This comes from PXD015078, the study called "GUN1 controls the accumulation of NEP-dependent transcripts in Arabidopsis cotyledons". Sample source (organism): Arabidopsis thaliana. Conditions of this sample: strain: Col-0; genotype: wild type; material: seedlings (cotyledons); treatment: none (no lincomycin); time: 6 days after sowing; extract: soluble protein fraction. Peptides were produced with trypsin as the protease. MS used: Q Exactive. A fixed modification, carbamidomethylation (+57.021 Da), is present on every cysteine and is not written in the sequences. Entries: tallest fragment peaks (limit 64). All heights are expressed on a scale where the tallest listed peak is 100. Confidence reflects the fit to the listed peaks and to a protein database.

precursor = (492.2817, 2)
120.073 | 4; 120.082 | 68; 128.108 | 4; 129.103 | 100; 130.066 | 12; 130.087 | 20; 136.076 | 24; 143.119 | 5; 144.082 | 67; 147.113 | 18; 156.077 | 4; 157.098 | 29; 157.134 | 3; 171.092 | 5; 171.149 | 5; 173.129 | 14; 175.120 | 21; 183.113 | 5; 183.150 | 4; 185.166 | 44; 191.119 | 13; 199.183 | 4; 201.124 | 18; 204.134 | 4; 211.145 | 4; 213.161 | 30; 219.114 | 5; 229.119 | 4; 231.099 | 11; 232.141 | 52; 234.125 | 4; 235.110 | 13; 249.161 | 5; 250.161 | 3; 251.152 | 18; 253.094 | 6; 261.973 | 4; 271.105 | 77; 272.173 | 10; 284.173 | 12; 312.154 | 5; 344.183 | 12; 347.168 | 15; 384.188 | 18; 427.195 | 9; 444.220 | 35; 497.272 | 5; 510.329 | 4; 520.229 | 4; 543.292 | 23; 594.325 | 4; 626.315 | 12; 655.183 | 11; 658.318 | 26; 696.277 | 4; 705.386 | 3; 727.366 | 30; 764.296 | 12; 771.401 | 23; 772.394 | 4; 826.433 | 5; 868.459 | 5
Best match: VLIDVPN(+0.98)GR
Confidence: 99%
Mods: deamidation on N7 | Theoretical neutral mass: 982.5447 Da | Precursor mass error: +4.2 ppm | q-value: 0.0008 | Neutral mass: 982.549 Da | Residues the ladder does not order: V1-L2
Peak identities: y1 +R 175.120; y2 +G 232.141; y3 +N(+0.98) 347.168; y4 +P 444.220; y5 +V 543.292; y6 +D 658.318; y7 +I 771.401; b2 +VL 213.161; y4-NH3 427.195; a2 185.166; int. DVP 312.154